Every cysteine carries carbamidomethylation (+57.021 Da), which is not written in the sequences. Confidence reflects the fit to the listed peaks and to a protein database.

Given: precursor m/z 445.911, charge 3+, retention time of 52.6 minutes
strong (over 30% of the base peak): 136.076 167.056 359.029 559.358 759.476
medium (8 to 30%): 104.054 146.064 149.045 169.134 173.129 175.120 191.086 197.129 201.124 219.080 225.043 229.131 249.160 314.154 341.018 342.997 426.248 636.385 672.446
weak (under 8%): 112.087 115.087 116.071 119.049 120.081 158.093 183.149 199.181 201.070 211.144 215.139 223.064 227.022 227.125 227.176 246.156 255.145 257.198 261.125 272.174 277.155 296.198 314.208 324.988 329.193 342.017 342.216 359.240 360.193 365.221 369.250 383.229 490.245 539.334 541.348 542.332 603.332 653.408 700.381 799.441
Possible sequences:
- LYPVYPLAM[Oxidation]PR, 0.99
Modified residues: oxidation on M9; Molecular formula: C64H98N14O15S; Bonds covered: 6 of 10; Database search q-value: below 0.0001; Protein match: Flagellar filament outer layer protein (flaA, A0A0B7GZY3); Protein positions: 243-253
Identified fragments: 136.076 Imm-Y | 104.054 Imm-M | 175.120 y1 | 636.385 y6-CH4SO | 426.248 y4-CH4SO | 249.160 a2 | 539.334 y5-CH4SO | 158.093 y1-NH3 | 490.245 y4 | 700.381 y6 | 272.174 y2 | 255.145 y2-NH3 | 277.155 b2 | 112.087 Imm-R-NH3 | 603.332 y5
Further peaks fit a co-eluting peptide: MSILSLAR [z=2] - 219.080 b2 | 246.156 y2 | 359.240 y3 | 559.358 y5 | 672.446 y6 | 759.476 y7

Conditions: Conditions of this sample: material: cell pellet. Peptides were generated by digestion with trypsin. Run on Q Exactive.